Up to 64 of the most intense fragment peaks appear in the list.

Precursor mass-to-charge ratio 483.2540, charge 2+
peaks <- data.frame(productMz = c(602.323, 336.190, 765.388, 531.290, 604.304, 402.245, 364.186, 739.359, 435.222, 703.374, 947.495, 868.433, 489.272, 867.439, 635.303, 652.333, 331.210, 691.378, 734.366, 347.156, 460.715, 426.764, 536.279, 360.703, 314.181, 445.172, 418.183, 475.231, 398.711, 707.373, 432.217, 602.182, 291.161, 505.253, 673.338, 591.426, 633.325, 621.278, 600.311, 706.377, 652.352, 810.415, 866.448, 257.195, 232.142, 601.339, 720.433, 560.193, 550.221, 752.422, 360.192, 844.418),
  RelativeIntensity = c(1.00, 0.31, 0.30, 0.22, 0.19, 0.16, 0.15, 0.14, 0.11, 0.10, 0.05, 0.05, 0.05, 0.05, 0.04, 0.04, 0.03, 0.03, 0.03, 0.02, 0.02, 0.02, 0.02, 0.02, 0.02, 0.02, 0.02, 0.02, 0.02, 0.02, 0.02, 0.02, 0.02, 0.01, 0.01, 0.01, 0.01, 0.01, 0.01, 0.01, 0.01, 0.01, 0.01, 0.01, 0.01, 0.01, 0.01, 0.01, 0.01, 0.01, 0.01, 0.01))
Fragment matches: y2 = 232.142, y3 = 331.210, y4 = 402.245, y5 = 531.290, y6 = 602.323, y7 = 765.388, b2 = 364.186, b3 = 435.222, b5 = 635.303, b6 = 734.366, y3-17 = 314.181, b2-17 = 347.156, a2 = 336.190, a6 = 706.377
Shortlist:
- K(+72.02)YAEAVGR (confidence 75%)
- none of these (confidence 25%)

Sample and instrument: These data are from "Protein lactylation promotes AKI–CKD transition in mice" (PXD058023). Organism: Mus musculus. Experimental condition: material: kidney. For digestion, trypsin was used. Analysis was carried out on timsTOF Pro. Fragment m/z values are singly charged equivalents where a charge could be assigned, and as recorded otherwise.